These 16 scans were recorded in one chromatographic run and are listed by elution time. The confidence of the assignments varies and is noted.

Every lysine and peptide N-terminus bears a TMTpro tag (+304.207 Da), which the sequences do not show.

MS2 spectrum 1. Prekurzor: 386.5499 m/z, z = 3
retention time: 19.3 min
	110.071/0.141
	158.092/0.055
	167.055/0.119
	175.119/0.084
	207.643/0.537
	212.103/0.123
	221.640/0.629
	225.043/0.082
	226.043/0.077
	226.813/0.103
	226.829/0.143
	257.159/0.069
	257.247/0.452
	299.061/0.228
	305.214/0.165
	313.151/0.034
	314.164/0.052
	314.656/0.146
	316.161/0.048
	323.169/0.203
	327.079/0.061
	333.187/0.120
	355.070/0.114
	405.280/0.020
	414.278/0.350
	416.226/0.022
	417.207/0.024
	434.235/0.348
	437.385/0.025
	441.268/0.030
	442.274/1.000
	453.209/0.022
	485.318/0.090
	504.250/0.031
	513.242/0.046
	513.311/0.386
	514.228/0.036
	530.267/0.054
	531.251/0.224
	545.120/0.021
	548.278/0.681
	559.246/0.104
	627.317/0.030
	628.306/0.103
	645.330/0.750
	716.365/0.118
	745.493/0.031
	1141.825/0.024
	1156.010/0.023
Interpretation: HAPNTGTR
Estimated confidence: 98%
Mods: only the fixed ones
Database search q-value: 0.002
Peak annotations: 110.071 (immonium H) | 158.092 (y1-17) | 175.119 (y1) | 212.103 (internal PN) | 221.640 (b1(2+)) | 257.159 (b2(2+)) | 305.214 (intact tag) | 313.151 (internal PNT) | 314.164 (y6-18(2+)) | 314.656 (y6-17(2+)) | 316.161 (y3-17) | 323.169 (y6(2+)) | 333.187 (y3) | 414.278 (a1) | 416.226 (y4-18) | 417.207 (y4-17) | 434.235 (y4) | 442.274 (b1) | 485.318 (a2) | 513.311 (b2) | 530.267 (y5-18) | 531.251 (y5-17) | 548.278 (y5) | 627.317 (y6-18) | 628.306 (y6-17) | 645.330 (y6) | 716.365 (y7)

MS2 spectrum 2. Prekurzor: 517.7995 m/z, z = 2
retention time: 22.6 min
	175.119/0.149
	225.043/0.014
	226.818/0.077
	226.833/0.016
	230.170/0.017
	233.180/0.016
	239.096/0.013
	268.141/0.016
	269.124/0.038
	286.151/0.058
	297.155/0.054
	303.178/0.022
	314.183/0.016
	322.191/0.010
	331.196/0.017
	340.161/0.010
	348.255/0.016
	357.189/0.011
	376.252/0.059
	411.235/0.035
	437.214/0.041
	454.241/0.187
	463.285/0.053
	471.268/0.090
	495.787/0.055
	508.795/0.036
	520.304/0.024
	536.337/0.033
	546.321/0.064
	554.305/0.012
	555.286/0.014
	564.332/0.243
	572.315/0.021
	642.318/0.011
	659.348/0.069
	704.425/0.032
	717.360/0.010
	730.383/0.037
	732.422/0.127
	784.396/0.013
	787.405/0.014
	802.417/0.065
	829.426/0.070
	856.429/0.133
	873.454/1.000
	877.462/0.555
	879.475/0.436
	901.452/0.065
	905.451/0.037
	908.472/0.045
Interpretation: ASTPAQR
Estimated confidence: 80%
Peak annotations: 175.119 (y1) | 286.151 (y2-17) | 297.155 (internal PAQ) | 303.178 (y2) | 348.255 (a1) | 357.189 (y3-17) | 376.252 (b1) | 454.241 (y4-17) | 463.285 (b2) | 471.268 (y4) | 508.795 (precursor-18(2+)) | 536.337 (a3) | 546.321 (b3-18) | 554.305 (y5-18) | 555.286 (y5-17) | 564.332 (b3) | 572.315 (y5) | 642.318 (y6-17) | 659.348 (y6) | 704.425 (a5) | 732.422 (b5)

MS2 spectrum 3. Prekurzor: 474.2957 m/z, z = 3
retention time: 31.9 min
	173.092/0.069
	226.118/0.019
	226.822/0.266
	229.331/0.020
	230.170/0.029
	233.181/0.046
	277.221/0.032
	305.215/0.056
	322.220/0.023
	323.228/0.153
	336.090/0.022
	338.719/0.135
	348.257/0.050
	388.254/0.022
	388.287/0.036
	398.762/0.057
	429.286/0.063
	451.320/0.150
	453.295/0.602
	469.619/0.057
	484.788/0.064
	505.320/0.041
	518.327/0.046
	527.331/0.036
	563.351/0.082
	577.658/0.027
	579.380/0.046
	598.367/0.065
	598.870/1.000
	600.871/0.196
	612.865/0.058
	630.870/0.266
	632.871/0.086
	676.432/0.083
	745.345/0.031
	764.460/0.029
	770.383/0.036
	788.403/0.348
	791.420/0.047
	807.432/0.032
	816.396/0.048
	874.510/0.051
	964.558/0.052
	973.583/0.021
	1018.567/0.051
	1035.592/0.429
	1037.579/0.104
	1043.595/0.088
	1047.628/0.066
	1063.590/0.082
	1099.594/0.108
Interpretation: NLNVPQK
Estimated confidence: 40%
Peak annotations: 305.215 (intact tag) | 338.719 (y3(2+)) | 388.254 (y4(2+)) | 451.320 (y1) | 579.380 (y2) | 676.432 (y3)

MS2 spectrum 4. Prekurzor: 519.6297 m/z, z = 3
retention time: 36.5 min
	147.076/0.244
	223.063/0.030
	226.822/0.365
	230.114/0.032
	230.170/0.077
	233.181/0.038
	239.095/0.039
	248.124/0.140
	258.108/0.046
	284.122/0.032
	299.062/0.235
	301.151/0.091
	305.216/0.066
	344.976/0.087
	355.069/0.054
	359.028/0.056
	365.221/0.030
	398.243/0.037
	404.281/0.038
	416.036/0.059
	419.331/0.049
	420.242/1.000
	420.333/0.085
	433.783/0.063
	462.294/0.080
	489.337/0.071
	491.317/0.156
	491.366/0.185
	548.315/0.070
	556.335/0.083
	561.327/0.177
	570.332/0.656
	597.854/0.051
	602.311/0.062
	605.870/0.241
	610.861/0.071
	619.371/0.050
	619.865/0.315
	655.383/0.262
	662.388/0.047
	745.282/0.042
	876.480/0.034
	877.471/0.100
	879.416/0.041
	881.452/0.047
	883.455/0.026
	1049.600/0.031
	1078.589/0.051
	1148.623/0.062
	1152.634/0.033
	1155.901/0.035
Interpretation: EKGDTVATQ
Estimated confidence: 99%
Mods: only the fixed ones
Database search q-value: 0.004
Peak annotations: 147.076 (y1) | 230.114 (y2-18) | 248.124 (y2) | 301.151 (y3-18) | 305.216 (intact tag) | 433.783 (b2(2+)) | 462.294 (b3(2+)) | 561.327 (b5-18(2+)) | 570.332 (b5(2+)) | 610.861 (b6-18(2+)) | 619.865 (b6(2+)) | 655.383 (b7(2+))

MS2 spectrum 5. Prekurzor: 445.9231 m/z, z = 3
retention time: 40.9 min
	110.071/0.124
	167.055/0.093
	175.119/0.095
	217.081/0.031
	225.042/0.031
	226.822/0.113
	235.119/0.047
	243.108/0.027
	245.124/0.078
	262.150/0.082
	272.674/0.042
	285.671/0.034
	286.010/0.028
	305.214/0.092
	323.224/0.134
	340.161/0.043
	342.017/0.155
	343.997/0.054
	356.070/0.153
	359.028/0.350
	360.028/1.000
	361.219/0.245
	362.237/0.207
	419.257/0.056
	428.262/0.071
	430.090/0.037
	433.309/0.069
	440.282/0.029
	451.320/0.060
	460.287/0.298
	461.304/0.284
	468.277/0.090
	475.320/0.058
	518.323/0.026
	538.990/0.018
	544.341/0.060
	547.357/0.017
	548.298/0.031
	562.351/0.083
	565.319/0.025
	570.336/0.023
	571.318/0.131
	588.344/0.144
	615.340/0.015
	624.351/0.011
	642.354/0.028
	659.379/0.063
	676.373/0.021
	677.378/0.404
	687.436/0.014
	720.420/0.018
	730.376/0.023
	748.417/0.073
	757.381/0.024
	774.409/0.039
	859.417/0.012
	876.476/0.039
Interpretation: GVTDAQVVSR
Estimated confidence: 99%
Mods: only the fixed ones
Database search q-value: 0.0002
Peak annotations: 175.119 (y1) | 217.081 (internal TD) | 245.124 (y2-17) | 262.150 (y2) | 285.671 (y5-18(2+)) | 305.214 (intact tag) | 361.219 (y3) | 362.237 (b1) | 433.309 (a2) | 460.287 (y4) | 461.304 (b2) | 544.341 (b3-18) | 562.351 (b3) | 570.336 (y5-18) | 571.318 (y5-17) | 588.344 (y5) | 642.354 (y6-17) | 659.379 (y6) | 677.378 (b4) | 720.420 (a5) | 748.417 (b5) | 757.381 (y7-17) | 774.409 (y7) | 876.476 (b6)

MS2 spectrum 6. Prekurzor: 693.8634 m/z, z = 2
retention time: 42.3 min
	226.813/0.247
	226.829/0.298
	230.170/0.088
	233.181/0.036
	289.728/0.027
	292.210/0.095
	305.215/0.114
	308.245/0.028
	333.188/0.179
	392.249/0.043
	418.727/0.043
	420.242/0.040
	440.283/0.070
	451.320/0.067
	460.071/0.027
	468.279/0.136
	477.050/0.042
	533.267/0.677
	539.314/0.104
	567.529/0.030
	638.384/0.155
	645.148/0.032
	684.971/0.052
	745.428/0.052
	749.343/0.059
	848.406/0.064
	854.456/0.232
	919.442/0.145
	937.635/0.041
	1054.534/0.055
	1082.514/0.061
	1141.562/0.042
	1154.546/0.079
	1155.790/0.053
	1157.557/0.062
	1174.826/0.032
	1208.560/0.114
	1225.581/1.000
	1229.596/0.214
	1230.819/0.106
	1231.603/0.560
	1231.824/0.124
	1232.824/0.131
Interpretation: YAVTDAESAR
Estimated confidence: 99%
Mods: only the fixed ones
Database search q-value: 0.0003
Peak annotations: 305.215 (intact tag) | 333.188 (y3) | 440.283 (a1) | 468.279 (b1) | 533.267 (y5) | 539.314 (b2) | 638.384 (b3) | 749.343 (y7) | 848.406 (y8) | 854.456 (b5) | 919.442 (y9) | 1054.534 (b7) | 1141.562 (b8)

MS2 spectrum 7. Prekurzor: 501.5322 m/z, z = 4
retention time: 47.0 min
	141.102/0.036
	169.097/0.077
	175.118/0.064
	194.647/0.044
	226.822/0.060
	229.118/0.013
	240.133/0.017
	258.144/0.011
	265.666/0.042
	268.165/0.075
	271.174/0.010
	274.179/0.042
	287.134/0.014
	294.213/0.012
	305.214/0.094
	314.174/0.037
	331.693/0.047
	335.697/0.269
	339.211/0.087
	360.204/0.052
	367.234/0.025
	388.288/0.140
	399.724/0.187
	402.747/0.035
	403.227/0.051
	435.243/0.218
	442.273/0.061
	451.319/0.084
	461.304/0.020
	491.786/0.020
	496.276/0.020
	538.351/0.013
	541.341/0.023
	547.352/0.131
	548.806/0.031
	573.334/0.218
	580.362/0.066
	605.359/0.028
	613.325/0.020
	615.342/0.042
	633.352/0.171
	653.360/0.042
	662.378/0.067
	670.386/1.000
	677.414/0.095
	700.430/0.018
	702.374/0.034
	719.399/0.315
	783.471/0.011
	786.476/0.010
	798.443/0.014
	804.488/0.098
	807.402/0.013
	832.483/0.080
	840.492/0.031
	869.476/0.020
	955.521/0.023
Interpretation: HVEQALNETPEK
Estimated confidence: 99%
Mods: only the fixed ones
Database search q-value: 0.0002
Peak annotations: 229.118 (internal VE) | 271.174 (b2(2+)) | 305.214 (intact tag) | 335.697 (b3(2+)) | 339.211 (y3(2+)) | 399.724 (b4(2+)) | 435.243 (b5(2+)) | 442.273 (b1) | 451.319 (y1) | 491.786 (b6(2+)) | 541.341 (b2) | 548.806 (b7(2+)) | 580.362 (y2) | 613.325 (b8(2+)) | 670.386 (b3) | 677.414 (y3) | 798.443 (b4) | 869.476 (b5)

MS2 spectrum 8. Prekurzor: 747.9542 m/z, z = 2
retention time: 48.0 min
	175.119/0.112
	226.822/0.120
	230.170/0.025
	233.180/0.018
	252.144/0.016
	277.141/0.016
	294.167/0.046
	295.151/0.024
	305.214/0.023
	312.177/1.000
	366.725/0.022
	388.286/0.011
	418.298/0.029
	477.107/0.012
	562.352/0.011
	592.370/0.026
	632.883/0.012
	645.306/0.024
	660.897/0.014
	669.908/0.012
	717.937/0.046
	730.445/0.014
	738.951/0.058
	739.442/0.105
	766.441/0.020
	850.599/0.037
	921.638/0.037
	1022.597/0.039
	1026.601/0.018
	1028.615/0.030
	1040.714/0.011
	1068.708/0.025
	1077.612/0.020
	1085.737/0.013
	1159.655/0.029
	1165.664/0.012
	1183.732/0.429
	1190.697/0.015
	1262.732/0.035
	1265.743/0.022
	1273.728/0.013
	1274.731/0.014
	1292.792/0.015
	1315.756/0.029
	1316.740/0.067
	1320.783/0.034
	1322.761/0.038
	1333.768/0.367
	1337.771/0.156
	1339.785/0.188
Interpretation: LKAFDHR
Estimated confidence: 99%
Mods: only the fixed ones
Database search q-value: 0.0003
Peak annotations: 175.119 (y1) | 294.167 (y2-18) | 295.151 (y2-17) | 305.214 (intact tag) | 312.177 (y2) | 418.298 (b1) | 592.370 (b5(2+)) | 645.306 (y5) | 660.897 (b6(2+)) | 738.951 (precursor-18(2+)) | 739.442 (precursor-17(2+)) | 766.441 (internal KAFD) | 850.599 (b2) | 921.638 (b3) | 1040.714 (a4) | 1068.708 (b4) | 1077.612 (y6) | 1183.732 (b5) | 1292.792 (a6) | 1320.783 (b6)

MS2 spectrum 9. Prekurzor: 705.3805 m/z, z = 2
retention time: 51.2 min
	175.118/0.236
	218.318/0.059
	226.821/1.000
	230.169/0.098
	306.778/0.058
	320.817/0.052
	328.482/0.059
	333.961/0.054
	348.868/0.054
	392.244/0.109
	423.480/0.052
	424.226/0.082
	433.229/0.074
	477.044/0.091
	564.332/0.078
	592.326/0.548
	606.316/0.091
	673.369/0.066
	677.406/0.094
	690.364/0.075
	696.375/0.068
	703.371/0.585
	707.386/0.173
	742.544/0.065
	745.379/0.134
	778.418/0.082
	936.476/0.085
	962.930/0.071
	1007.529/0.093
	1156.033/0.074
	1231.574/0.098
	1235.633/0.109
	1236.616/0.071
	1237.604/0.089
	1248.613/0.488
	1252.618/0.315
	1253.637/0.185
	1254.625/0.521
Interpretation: SLSDASAAIDR
Estimated confidence: 80%
Peak annotations: 175.118 (y1) | 392.244 (b1) | 696.375 (precursor-18(2+)) | 703.371 (y7) | 707.386 (b4) | 778.418 (b5) | 1007.529 (b8) | 1235.633 (b10)

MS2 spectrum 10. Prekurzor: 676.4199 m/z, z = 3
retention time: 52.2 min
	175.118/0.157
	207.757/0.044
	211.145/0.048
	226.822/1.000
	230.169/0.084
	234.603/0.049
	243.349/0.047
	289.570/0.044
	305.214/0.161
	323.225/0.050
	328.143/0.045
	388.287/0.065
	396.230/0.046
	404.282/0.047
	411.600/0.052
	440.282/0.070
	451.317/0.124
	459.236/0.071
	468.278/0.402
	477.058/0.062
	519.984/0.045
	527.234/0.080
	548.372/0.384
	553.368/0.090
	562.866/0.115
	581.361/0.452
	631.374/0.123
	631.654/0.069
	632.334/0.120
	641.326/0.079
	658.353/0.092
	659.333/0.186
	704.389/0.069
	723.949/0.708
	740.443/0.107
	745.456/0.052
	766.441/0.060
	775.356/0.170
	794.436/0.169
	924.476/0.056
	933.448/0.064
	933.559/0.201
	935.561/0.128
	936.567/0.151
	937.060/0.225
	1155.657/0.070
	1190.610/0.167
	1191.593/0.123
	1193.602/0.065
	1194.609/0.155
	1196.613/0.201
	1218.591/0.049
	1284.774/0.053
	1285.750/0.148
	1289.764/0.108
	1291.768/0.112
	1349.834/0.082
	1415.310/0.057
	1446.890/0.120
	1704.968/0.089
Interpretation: YLPPQGSKPK
Estimated confidence: 90%
Mods: only the fixed ones
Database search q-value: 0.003
Peak annotations: 305.214 (intact tag) | 440.282 (a1) | 451.317 (y1) | 468.278 (b1) | 548.372 (y2) | 553.368 (a2) | 562.866 (y5(2+)) | 581.361 (b2) | 723.949 (y8(2+)) | 740.443 (b8(2+)) | 1349.834 (y7) | 1446.890 (y8)

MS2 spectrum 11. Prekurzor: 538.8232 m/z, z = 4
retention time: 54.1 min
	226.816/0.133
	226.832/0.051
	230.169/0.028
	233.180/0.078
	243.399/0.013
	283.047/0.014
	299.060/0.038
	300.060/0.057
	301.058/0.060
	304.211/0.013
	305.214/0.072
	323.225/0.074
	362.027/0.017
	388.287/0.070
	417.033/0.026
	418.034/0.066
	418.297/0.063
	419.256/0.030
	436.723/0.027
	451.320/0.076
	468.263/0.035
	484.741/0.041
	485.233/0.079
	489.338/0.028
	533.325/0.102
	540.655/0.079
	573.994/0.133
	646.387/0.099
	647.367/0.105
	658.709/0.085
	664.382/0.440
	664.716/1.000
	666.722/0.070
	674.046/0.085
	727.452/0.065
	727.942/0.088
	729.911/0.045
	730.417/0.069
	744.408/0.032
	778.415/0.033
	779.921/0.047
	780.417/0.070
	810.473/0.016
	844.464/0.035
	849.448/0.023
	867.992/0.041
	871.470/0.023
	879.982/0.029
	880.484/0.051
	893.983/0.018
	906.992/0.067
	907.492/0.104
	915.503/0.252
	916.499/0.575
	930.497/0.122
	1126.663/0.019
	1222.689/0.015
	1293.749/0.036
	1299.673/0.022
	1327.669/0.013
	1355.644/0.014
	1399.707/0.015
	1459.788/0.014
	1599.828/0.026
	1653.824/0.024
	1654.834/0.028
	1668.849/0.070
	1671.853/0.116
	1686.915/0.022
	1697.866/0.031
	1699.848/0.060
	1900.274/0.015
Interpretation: LDNMATKYRK
Estimated confidence: 90%
Mods: only the fixed ones
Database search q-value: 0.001
Peak annotations: 304.211 (y2(2+)) | 305.214 (intact tag) | 418.297 (b1) | 451.320 (y1) | 533.325 (b2) | 540.655 (y8(3+)) | 647.367 (b3) | 778.415 (b4) | 810.473 (y8(2+)) | 849.448 (b5) | 867.992 (y9(2+))

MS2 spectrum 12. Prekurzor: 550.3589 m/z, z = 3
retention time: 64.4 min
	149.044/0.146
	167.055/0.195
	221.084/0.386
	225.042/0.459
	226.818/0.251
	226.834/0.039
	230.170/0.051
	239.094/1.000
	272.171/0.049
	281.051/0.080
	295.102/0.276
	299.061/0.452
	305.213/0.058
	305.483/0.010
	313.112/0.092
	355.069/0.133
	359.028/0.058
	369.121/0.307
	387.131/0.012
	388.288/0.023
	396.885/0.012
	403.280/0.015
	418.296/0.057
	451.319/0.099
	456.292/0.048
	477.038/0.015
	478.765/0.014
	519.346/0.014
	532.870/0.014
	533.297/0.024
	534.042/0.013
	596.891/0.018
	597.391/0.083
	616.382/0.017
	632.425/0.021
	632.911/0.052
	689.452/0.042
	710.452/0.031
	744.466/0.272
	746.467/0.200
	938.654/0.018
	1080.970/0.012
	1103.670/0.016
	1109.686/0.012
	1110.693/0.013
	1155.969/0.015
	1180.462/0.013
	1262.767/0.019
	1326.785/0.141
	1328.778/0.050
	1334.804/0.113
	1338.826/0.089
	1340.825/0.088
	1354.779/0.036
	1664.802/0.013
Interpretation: ITIKEAIPR
Estimated confidence: 90%
Mods: only the fixed ones
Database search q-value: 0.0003
Peak annotations: 272.171 (y2) | 305.213 (intact tag) | 418.296 (b1) | 456.292 (y4) | 519.346 (b2) | 532.870 (b4(2+)) | 597.391 (b5(2+)) | 616.382 (y8(2+)) | 632.425 (b3) | 632.911 (b6(2+)) | 689.452 (b7(2+))

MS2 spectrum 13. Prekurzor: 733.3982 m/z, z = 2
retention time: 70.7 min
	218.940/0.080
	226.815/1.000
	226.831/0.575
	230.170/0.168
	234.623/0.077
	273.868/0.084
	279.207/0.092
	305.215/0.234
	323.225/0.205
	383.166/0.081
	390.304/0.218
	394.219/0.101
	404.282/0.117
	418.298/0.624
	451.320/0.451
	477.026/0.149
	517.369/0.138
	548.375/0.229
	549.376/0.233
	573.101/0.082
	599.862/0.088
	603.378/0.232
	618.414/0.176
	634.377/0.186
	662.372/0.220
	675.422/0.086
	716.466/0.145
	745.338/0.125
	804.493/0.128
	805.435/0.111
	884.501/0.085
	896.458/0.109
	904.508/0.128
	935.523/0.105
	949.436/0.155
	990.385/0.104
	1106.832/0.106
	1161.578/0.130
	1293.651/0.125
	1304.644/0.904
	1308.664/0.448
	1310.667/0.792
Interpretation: LVTWMNNQR
Estimated confidence: 70%
Peak annotations: 305.215 (intact tag) | 390.304 (a1) | 418.298 (b1) | 517.369 (b2) | 618.414 (b3) | 804.493 (b4) | 935.523 (b5) | 949.436 (y7)

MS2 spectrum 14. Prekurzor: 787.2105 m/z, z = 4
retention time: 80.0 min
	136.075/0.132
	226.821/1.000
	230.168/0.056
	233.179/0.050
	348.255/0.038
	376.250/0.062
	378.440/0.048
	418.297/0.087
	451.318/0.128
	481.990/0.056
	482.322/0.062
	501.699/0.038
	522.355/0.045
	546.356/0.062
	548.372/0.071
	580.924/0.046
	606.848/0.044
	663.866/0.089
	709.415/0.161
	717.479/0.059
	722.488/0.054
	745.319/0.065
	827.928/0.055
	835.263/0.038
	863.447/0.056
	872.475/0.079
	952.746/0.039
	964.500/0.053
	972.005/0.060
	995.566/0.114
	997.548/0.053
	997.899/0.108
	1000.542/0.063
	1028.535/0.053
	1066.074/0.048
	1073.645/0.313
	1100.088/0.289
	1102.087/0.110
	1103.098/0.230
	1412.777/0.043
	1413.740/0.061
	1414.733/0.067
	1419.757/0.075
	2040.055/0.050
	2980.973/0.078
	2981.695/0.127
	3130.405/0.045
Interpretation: ALGYYQPTIEFDLRPPPKK
Estimated confidence: 90%
Mods: only the fixed ones
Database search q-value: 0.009
Peak annotations: 136.075 (immonium Y) | 348.255 (a1) | 376.250 (b1) | 451.318 (y1) | 481.990 (y7(3+)) | 482.322 (y3-17(2+)) | 546.356 (b3) | 709.415 (b4) | 722.488 (y7(2+)) | 872.475 (b5) | 1000.542 (b6) | 1073.645 (y13(2+))

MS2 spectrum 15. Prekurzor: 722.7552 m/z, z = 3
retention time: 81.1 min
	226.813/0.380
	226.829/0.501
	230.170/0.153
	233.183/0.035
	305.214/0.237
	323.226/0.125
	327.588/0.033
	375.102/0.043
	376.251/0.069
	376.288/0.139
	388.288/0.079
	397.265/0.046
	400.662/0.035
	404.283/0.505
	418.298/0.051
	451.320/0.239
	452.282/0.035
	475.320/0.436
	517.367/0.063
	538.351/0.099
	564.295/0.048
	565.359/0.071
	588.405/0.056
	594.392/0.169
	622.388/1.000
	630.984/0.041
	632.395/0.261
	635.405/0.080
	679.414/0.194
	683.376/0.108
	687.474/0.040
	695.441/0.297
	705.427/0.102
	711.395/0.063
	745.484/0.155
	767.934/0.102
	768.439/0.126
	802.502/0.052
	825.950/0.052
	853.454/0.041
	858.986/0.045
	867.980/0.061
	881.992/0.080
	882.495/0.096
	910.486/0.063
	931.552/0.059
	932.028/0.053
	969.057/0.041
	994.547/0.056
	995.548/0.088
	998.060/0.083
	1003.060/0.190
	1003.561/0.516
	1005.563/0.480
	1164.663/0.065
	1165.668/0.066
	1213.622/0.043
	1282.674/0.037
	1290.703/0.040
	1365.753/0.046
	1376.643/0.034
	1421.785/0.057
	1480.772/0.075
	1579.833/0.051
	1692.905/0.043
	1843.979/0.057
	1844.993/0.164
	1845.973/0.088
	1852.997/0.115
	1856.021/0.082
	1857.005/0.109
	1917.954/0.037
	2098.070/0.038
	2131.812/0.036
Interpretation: VIDIWAAANDRVSK
Estimated confidence: 99%
Mods: only the fixed ones
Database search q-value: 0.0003
Peak annotations: 305.214 (intact tag) | 376.288 (a1) | 397.265 (y4(2+)) | 404.283 (b1) | 451.320 (y1) | 517.367 (b2) | 538.351 (y2) | 632.395 (b3) | 711.395 (y10(2+)) | 745.484 (b4) | 767.934 (y11(2+)) | 768.439 (y11(2+) M+1) | 881.992 (y13(2+)) | 882.495 (y13(2+) M+1) | 931.552 (b5) | 1005.563 (y6-17) | 1164.663 (y8) | 1165.668 (y8 M+1) | 1421.785 (y10)

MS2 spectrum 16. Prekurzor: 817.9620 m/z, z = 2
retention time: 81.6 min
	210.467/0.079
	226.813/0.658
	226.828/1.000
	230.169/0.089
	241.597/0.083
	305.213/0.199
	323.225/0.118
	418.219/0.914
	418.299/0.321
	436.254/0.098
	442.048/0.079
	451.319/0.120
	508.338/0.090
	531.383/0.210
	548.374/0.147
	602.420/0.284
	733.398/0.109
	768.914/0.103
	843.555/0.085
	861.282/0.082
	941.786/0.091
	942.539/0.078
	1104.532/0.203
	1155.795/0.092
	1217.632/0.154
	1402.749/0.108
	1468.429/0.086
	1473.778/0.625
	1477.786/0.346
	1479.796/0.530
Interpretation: LLALQSTADWGR
Estimated confidence: 85%
Mods: only the fixed ones
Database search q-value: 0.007
Peak annotations: 305.213 (intact tag) | 418.219 (y3) | 418.299 (b1) | 531.383 (b2) | 602.420 (b3) | 843.555 (b5) | 1104.532 (y10) | 1217.632 (y11)

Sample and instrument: Protein digestion was performed with trypsin. The data come from Orbitrap Fusion Lumos.